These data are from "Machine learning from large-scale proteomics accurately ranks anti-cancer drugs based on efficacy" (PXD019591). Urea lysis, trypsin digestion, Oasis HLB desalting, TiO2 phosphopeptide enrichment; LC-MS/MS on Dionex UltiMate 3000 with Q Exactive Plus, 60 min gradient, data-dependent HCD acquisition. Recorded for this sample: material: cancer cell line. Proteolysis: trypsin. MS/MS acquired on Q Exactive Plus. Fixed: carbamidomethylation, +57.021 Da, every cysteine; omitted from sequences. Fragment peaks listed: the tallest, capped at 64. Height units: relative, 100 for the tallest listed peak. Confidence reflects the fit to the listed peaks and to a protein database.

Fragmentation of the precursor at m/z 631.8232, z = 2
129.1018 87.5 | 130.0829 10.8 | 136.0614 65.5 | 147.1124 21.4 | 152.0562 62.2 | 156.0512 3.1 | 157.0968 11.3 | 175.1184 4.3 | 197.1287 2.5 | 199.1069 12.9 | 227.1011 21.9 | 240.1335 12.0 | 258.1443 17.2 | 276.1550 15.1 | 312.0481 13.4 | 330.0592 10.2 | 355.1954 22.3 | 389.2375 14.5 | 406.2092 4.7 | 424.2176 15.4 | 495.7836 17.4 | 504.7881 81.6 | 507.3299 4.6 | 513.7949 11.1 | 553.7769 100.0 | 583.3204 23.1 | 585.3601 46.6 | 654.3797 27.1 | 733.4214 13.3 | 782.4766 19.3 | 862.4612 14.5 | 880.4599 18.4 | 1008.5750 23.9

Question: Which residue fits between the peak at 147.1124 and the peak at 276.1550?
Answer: A difference of 129.0426 is observed; it matches glutamate (E), residue mass 129.0426.

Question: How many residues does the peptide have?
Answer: 11 residues.

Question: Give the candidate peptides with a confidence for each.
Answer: GVPEKS[Phospho]PVLEK
Conf.: 99%
Other contenders: n/a

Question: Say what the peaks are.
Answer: 147.1124 -> y1+; 276.1550 -> y2+; 389.2375 -> y3+; 585.3601 -> y5+; 880.4599 -> y7+; 553.7769 -> y9++; 157.0968 -> b2+; 258.1443 -> y2-H2O+; 654.3797 -> y6-H3PO4+; 782.4766 -> y7-H3PO4+; 1008.5750 -> y9-H3PO4+; 504.7881 -> y9-H3PO4++; 129.1018 -> a2+; 197.1287 -> internal VP; 199.1069 -> internal PE-CO; 227.1011 -> internal PE; 355.1954 -> internal PEK